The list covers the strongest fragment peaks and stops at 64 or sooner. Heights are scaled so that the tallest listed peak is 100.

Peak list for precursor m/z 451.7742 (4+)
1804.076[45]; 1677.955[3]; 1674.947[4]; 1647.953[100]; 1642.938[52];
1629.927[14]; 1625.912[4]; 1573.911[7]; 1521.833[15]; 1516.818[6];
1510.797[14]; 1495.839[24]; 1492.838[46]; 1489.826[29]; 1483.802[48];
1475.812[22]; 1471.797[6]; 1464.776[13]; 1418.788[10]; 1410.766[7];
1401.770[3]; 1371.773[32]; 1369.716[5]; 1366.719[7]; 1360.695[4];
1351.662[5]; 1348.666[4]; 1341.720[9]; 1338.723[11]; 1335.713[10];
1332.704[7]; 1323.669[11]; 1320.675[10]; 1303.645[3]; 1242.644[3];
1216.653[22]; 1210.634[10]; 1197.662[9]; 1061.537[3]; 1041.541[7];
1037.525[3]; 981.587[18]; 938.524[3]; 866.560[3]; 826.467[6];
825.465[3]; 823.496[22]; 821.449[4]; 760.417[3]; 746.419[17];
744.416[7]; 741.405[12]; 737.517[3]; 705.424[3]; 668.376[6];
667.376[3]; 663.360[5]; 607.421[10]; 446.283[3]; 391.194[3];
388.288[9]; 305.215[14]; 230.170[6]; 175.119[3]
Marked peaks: 607.421 = y2 +RK[TMTpro]; 823.496 = y4 +TD; 938.524 = y5 +D; 737.517 = b1 +[TMTpro]-K[TMTpro]; 866.560 = b2 +E; 981.587 = b3 +D; 1197.662 = b5 +TD; 705.424 = y3-NH3; 668.376 = b6-H2O 2+; 1804.076 = precursor; 305.215 = cleaved tag
Peptide: [TMTpro]-K[TMTpro]EDTDRK[TMTpro]
Probability correct: 0.90
Could also be: none
Mods: a TMTpro tag on the N-terminus, a TMTpro tag on K1 and a TMTpro tag on K7
Formula: C59[13C]21H137N15[15N]6O24
Monoisotopic mass: 1803.0672 Da
Precursor error: +0.3 ppm
Matched intensity: 17%
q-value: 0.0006

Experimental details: The sample material stems from Rattus norvegicus. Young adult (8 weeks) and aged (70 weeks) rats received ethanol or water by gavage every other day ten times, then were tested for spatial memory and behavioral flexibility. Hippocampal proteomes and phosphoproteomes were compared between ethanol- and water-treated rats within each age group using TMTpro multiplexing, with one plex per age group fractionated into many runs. Recorded for this sample: material: hippocampus; time: young adult (8 weeks old at start); tmt mix: ethanol gavage and water gavage rats; fraction: 4. Peptides were generated by digestion with trypsin. These spectra were measured on Q Exactive HF.